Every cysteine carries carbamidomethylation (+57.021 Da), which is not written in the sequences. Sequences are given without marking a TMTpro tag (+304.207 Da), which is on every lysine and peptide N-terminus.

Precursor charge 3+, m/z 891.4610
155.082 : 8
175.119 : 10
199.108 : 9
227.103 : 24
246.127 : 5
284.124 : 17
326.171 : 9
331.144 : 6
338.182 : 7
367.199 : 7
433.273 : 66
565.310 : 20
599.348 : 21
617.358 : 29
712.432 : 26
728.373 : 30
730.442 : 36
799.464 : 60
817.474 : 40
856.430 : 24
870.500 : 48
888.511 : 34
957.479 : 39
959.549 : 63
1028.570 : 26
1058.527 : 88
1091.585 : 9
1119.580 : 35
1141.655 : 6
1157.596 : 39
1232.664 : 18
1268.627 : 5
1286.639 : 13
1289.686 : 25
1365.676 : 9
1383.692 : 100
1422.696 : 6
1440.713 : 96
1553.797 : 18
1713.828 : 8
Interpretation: QPSLSAACLGPEVTTQYGGLYR
How sure: high, 99%
Modified residues: only the fixed ones; Precursor error: +0.4 ppm; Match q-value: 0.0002; Measured neutral mass: 2671.361 Da
Identified fragments:
175.119 → y1
338.182 → y2
565.310 → y5
728.373 → y6
856.430 → y7
957.479 → y8
1058.527 → y9
1157.596 → y10
1286.639 → y11
1383.692 → y12
1440.713 → y13
1553.797 → y14
1713.828 → y15
433.273 → b1
617.358 → b3
730.442 → b4
817.474 → b5
888.511 → b6
959.549 → b7
1119.580 → b8
1232.664 → b9
1289.686 → b10
1268.627 → y11-H2O
1365.676 → y12-H2O
1422.696 → y13-H2O
599.348 → b3-H2O
712.432 → b4-H2O
799.464 → b5-H2O
870.500 → b6-H2O
1091.585 → a8
155.082 → int. GP
199.108 → int. PE-CO
227.103 → int. PE
284.124 → int. GPE
326.171 → int. PEV
331.144 → int. CLG

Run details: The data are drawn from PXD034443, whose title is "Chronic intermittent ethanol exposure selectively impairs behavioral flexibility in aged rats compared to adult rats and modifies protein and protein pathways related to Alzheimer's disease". Derived from Rattus norvegicus. Sample details: material: hippocampus; time: young adult (8 weeks old at start); tmt mix: ethanol gavage and water gavage rats; fraction: 3. The digest was prepared with trypsin. The mass spectrometer was Q Exactive HF.